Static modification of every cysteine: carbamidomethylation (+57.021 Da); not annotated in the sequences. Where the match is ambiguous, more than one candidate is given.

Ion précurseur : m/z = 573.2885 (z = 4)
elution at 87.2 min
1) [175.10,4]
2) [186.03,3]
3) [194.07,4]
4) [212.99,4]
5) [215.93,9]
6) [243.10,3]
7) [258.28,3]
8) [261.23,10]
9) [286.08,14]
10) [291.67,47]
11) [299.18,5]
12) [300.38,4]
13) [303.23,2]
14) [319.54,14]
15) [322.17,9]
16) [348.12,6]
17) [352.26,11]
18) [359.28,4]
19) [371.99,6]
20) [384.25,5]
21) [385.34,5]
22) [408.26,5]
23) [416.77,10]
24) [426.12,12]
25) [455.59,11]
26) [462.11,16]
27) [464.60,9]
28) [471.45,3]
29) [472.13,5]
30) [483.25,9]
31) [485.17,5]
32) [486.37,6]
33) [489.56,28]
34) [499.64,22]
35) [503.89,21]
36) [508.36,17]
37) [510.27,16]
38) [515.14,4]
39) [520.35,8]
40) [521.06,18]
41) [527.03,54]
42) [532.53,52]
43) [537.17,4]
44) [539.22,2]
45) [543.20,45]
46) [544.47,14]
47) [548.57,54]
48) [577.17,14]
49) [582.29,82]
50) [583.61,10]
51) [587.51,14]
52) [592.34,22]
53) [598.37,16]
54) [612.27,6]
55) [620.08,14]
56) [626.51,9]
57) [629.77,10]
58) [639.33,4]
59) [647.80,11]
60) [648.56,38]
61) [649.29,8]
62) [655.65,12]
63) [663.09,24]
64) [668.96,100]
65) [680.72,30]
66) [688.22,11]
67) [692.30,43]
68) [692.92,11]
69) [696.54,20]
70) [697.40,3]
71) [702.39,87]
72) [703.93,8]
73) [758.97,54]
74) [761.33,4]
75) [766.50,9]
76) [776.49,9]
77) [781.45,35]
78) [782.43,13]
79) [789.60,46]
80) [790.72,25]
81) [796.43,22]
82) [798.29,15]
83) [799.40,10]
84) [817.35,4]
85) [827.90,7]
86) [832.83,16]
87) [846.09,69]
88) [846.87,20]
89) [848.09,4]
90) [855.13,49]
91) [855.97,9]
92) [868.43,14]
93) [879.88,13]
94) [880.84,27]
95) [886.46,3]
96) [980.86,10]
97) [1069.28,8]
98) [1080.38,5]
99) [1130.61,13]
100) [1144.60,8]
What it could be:
1. WVM(ox)VPM(ox)MSLHHLTIPYFR | favoured
2. WVM(ox)VPMM(ox)SLHHLTIPYFR | outside chance
Localization is not certain.
Matched peaks for the leading candidate:
- 175.10: y1
- 322.17: y2
- 485.17: y3
- 243.10: y3^2+
- 582.29: y4
- 291.67: y4^2+
- 796.43: y6
- 592.34: y9^2+
- 649.29: y10^2+
- 692.30: y11^2+
- 462.11: y11^3+
- 879.88: y14^2+
- 668.96: y16^3+
- 702.39: y17^3+
- 286.08: b2
- 776.49: b6
- 798.29: b13^2+
- 855.13: b14^2+
- 789.60: b13-18^2+
- 846.09: b14-18^2+
- 258.28: a2

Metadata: Material from Homo sapiens was analysed. Plasma proteomics of human participants challenged with wild-type toxigenic or toxin-negative Salmonella Typhi, compared with uninfected baseline samples. The study asks which host proteins are released in response to typhoid toxin during bacteraemia. Experimental condition: material: blood plasma, immunodepleted of 14 abundant proteins. Proteins were cut into peptides with trypsin. The mass spectrometer used was LTQ Orbitrap Elite, with CID as the fragmentation method. Fragment masses are of low resolution, good to about 0.5 m/z.